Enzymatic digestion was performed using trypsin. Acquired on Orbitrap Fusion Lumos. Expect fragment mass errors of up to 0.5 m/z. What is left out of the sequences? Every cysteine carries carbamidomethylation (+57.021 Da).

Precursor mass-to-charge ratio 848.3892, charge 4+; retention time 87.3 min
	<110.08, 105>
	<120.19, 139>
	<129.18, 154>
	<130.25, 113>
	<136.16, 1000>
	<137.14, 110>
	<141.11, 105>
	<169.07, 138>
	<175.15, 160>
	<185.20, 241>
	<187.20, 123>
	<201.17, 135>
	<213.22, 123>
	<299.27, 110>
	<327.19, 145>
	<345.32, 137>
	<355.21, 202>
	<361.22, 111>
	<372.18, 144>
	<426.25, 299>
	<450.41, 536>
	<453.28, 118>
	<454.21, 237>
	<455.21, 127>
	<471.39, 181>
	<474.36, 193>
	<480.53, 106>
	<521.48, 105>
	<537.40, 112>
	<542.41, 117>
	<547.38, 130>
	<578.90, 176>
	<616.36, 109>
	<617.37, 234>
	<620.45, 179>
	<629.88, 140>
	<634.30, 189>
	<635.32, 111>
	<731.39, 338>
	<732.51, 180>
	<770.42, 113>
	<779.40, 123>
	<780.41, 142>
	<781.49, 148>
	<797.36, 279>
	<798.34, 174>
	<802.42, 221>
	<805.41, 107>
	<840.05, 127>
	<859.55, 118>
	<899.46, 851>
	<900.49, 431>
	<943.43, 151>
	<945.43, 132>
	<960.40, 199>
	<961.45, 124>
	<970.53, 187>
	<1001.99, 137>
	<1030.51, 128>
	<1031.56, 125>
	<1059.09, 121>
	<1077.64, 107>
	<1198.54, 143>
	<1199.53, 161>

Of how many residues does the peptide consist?
29 amino acid residues.

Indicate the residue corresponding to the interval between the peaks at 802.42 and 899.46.
The gap comes to 97.04. The residue that fits is proline (P), residue mass 97.05.

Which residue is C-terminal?
Arginine (R).

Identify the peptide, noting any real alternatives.
QENVYYYITTLNENYHM(+15.99)PAMPAGAEEGIR
Reliability: fairly confident

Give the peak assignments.
110.08 is H immonium | 136.16 is Y immonium | 175.15 is y1 | 327.19 is y3-H2O | 345.32 is y3 | 372.18 is b3 | 450.41 is y9 2+ | 454.21 is b4-NH3 | 474.36 is y4 | 634.30 is b5 | 731.39 is y7 | 732.51 is y7 isotope | 797.36 is b6 | 798.34 is b6 isotope | 802.42 is y8 | 899.46 is y9 | 900.49 is y9 isotope | 943.43 is b7-NH3 | 960.40 is b7 | 961.45 is b7 isotope | 1001.99 is y18 2+ | 1030.51 is y10 | 1198.54 is y12

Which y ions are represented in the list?
y1, y3, y4, y7, y8, y9, y10, y12 and y18.

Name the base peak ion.
For m/z 136.16, the assignment is Y immonium: the immonium ion of tyrosine.